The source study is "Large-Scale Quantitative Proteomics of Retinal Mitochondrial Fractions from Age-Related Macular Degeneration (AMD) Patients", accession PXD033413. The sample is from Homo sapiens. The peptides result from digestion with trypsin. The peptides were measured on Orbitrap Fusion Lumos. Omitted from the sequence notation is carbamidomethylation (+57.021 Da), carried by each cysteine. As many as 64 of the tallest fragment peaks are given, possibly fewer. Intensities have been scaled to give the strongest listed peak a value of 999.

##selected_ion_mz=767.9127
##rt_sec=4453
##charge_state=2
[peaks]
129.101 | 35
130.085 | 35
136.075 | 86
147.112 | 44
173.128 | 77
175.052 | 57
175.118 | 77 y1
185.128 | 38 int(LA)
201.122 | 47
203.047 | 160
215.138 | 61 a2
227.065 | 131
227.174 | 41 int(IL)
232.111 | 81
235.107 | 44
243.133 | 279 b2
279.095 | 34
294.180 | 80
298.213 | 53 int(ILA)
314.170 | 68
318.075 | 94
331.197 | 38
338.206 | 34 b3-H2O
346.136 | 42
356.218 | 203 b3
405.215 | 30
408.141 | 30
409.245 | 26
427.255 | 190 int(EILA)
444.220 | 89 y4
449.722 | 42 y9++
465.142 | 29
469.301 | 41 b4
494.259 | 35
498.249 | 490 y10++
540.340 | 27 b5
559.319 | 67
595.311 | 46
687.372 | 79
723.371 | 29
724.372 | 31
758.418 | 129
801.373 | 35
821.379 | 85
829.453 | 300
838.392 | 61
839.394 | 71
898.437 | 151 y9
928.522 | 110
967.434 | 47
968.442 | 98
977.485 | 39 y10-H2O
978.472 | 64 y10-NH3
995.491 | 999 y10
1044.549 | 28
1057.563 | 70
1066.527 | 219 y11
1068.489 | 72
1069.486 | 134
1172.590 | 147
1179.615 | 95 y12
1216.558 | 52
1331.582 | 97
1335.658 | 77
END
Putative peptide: IEILAPPNGSVPGDR
Match confidence: 99%
Other possibilities: none
Modified residues: none | Chemical formula: C67H111N19O22 | Calculated mass: 1533.8151 Da | Precursor error: -2.8 ppm | Matched intensity: 50% | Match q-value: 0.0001 | From protein: Aminoacyl tRNA synthase complex-interacting multifunctional protein 1 (AIMP1, Q12904) | Organism: Homo sapiens | Precursor neutral mass: 1533.811 Da